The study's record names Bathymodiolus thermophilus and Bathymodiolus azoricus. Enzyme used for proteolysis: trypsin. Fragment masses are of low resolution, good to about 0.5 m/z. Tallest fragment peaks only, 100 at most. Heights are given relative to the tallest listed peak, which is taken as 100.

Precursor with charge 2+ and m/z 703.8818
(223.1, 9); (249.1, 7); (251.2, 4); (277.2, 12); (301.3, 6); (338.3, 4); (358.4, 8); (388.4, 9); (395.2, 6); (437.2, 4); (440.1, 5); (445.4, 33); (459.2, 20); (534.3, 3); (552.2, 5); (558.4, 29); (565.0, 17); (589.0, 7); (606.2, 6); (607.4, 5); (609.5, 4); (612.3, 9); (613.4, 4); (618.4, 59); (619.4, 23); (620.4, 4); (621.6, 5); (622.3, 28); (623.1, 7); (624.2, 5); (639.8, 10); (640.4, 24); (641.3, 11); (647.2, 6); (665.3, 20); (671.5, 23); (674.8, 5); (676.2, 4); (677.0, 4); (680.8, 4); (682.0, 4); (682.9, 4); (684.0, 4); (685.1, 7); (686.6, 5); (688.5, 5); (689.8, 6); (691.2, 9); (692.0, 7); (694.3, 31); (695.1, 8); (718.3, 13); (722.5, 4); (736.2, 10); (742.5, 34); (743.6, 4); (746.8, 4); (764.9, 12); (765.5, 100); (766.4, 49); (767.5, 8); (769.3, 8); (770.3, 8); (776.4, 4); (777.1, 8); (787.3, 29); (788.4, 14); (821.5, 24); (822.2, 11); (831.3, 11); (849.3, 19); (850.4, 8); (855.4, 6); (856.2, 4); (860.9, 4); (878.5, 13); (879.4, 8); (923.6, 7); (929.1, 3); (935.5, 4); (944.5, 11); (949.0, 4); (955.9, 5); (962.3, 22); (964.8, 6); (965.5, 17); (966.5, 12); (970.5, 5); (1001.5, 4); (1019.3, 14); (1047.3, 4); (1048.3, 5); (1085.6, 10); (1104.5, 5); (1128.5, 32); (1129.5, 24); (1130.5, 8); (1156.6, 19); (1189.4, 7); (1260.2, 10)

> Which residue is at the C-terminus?
Lysine, written K.

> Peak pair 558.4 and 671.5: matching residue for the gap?
The residue matching the gap of 113.1 is leucine or isoleucine (L/I), residue mass 113.1.

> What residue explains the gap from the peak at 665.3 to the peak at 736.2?
The gap amounts to 70.9; the matching residue is alanine (A) at residue mass 71.0.

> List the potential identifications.
SYADDIAIIGGIAK
Probability: 0.99

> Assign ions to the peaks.
* 223.1 = a2
* 251.2 = b2
* 388.4 = y4
* 437.2 = b4
* 445.4 = y5
* 552.2 = b5
* 558.4 = y6
* 647.2 = b6-H2O
* 665.3 = b6
* 671.5 = y7
* 718.3 = b7-H2O
* 736.2 = b7
* 742.5 = y8
* 743.6 = y8 M+1
* 831.3 = b8-H2O
* 849.3 = b8
* 850.4 = b8 M+1
* 944.5 = b9-H2O
* 962.3 = b9
* 970.5 = y10
* 1001.5 = b10-H2O
* 1085.6 = y11
* 1156.6 = y12